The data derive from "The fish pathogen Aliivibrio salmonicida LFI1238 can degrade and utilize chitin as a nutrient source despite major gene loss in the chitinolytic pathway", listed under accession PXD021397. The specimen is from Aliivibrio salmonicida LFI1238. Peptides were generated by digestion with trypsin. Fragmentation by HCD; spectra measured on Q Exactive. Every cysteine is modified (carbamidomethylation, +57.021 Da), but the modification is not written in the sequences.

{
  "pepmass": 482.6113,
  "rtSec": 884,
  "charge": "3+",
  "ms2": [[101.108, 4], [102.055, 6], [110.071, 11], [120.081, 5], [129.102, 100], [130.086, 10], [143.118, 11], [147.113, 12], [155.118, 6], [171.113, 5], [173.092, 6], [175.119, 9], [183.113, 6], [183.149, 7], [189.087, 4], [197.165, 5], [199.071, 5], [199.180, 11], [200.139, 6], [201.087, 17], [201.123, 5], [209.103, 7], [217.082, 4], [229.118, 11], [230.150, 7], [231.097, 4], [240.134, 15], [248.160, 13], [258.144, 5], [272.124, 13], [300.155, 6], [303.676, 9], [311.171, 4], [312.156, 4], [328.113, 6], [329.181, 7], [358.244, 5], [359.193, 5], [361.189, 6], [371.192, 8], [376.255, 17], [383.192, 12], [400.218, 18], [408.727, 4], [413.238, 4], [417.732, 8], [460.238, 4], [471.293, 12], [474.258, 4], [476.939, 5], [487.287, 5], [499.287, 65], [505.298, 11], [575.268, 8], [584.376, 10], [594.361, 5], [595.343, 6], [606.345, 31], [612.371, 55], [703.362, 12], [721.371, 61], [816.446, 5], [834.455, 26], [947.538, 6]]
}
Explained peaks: a1 = 101.108 | imm E = 102.055 | y1-H2O = 129.102 | y1-NH3 = 130.086 | int AV-CO = 143.118 | y1 = 147.113 | int AV = 171.113 | int AE-CO = 173.092 | b2-NH3 = 183.113 | int DT-CO = 189.087 | int DT-H2O = 199.071 | b2 = 200.139 | int AE = 201.087 | int LD-CO = 201.123 | int DT = 217.082 | int LD = 229.118 | y2-H2O = 230.150 | int TE = 231.097 | int EK-H2O = 240.134 | y2 = 248.160 | int EK = 258.144 | int AEA = 272.124 | int EAV = 300.155 | y5^2 = 303.676 | b3-H2O = 311.171 | b3-NH3 = 312.156 | b3 = 329.181 | y3-H2O = 358.244 | int TEK = 359.193 | y6^2 = 361.189 | int AEAV = 371.192 | y3 = 376.255 | b4-NH3 = 383.192 | b4 = 400.218 | y7-H2O^2 = 408.727 | int EAVL = 413.238 | y7^2 = 417.732 | int TEKT = 460.238 | a5 = 471.293 | precursor-NH3^3 = 476.939 | y4-H2O = 487.287 | b5 = 499.287 | y4 = 505.298 | a6 = 584.376 | b6-H2O = 594.361 | b6-NH3 = 595.343 | y5 = 606.345 | b6 = 612.371 | y6-H2O = 703.362 | y6 = 721.371 | y7-H2O = 816.446 | y7 = 834.455 | y8 = 947.538
ID: KAEAVLLDTEKTK
Certainty: near certain
Modifications: none | Calculated mass: 1444.8137 Da | Error: -1.1 ppm | Share of listed intensity explained: 90% | Cleavages seen: 11 of 12 | From protein: Aminotransferase (aspC, B6EMI6) | Protein positions: 54-66 | Observed mass: 1444.812 Da | Order not shown by the fragments: K1-A2